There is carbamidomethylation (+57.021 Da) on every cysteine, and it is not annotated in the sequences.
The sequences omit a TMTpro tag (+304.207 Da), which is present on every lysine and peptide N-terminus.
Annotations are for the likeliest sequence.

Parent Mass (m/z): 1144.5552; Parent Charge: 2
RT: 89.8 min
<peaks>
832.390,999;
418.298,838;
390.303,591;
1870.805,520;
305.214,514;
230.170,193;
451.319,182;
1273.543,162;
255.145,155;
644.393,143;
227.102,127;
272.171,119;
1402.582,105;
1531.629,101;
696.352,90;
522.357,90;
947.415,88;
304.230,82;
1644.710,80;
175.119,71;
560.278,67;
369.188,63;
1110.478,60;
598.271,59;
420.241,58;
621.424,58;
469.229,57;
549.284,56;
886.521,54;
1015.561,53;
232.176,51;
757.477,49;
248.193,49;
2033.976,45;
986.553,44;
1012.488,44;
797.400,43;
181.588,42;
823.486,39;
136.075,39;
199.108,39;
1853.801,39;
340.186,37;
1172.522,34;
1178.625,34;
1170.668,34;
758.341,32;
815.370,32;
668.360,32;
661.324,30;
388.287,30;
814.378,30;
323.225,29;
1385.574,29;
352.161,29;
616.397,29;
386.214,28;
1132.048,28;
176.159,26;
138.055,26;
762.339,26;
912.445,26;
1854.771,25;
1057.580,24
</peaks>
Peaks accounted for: {"y8": 832.39, "b1": 418.30, "a1": 390.30, "y16": 1870.81, "cleaved tag": 305.21, "y11": 1273.54, "y2-NH3": 255.15, "b3": 644.39, "PE internal": 227.10, "y2": 272.17, "y12": 1402.58, "y13": 1531.63, "y9": 947.42, "y14": 1644.71, "y1": 175.12, "y5": 560.28, "y3-NH3": 369.19, "y10": 1110.48, "PEIEE internal": 598.27, "PEIE internal": 469.23, "b5": 886.52, "b6": 1015.56, "b4": 757.48, "Y immonium": 136.08, "PE-CO internal": 199.11, "PEI internal": 340.19, "b7": 1178.63, "y7-NH3": 758.34, "y8-NH3": 815.37, "y6": 661.32, "y8-H2O": 814.38, "a3": 616.40, "y3": 386.21}
Top candidate: LPEIEEYYDGNTSSNPR, probability 99%
PTMs: only the fixed ones
Formula: C93[13C]7H151N23[15N]2O36
Calculated mass: 2287.0929 Da
Precursor error: +1.3 ppm
Matched intensity: 77%
Protein match: ATP-dependent RNA helicase DDX50 (Ddx50, Q99MJ9)
Location: 658-674
Observed mass: 2287.096 Da

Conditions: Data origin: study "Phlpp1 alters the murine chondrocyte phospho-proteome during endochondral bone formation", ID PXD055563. Sample from Mus musculus. Recorded for this sample: material: chondrocytes; extract: total protein (unenriched); fraction: 05. Digestion enzyme: trypsin. The spectra were recorded on Orbitrap Fusion Lumos.